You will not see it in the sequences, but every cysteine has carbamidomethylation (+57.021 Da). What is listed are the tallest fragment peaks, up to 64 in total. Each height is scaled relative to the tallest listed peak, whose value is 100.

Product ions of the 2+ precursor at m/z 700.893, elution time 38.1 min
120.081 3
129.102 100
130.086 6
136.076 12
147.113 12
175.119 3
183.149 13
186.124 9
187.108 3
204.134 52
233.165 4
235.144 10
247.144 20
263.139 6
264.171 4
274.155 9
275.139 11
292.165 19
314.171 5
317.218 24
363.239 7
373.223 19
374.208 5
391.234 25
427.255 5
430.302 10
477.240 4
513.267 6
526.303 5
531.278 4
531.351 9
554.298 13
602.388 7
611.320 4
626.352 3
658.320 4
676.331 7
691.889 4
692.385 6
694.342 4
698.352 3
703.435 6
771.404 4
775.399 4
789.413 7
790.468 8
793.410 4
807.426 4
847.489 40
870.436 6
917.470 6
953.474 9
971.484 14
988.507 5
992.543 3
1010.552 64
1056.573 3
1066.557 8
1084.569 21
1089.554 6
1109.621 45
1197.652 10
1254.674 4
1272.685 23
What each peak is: 147.113 (y1), 204.134 (y2), 317.218 (y3), 430.302 (y4), 531.351 (y5), 602.388 (y6), 703.435 (y7), 790.468 (y8), 847.489 (y9), 1010.552 (y10), 1109.621 (y11), 1272.685 (y12), 292.165 (b2), 391.234 (b3), 554.298 (b4), 611.320 (b5), 698.352 (b6), 870.436 (b8), 971.484 (b9), 1084.569 (b10), 1197.652 (b11), 1254.674 (b12), 129.102 (y1-H2O), 130.086 (y1-NH3), 186.124 (y2-H2O), 187.108 (y2-NH3), 992.543 (y10-H2O), 274.155 (b2-H2O), 275.139 (b2-NH3), 373.223 (b3-H2O), 374.208 (b3-NH3), 953.474 (b9-H2O), 477.240 (b9-H2O^2+), 1066.557 (b10-H2O), 264.171 (a2), 363.239 (a3), 526.303 (a4), 1056.573 (a10), 691.889 (precursor-H2O^2+), 692.385 (precursor-NH3^2+), 235.144 (int. YV-CO), 263.139 (int. YV), 136.076 (imm. Y)
Proposed peptide: KYVYGSTATLIGK (prob. 0.99)
Modified residues: none; Chemical formula: C65H105N15O19; Calculated mass: 1399.7711 Da; Explained intensity: 85%; Bonds covered: 12 of 12; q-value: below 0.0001; Source protein: Anaerobic C4-dicarboxylate transporter (SMUL_1681, A0AA86DY85); Neutral mass: 1399.771 Da
Probable co-eluting peptide: IAQTAQESLDGIR (2+), giving 175.119 (y1), 789.413 (y7), 917.470 (y8), 988.507 (y9), 1089.554 (y10)

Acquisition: Organisms in this study: Sulfurospirillum multivorans and Sulfurospirillum cavolei NBRC 109482. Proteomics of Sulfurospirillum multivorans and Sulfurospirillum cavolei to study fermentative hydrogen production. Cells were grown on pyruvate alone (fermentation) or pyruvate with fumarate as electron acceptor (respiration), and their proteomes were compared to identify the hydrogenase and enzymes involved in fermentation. Digested with trypsin. Instrument and fragmentation method: Orbitrap Fusion, HCD.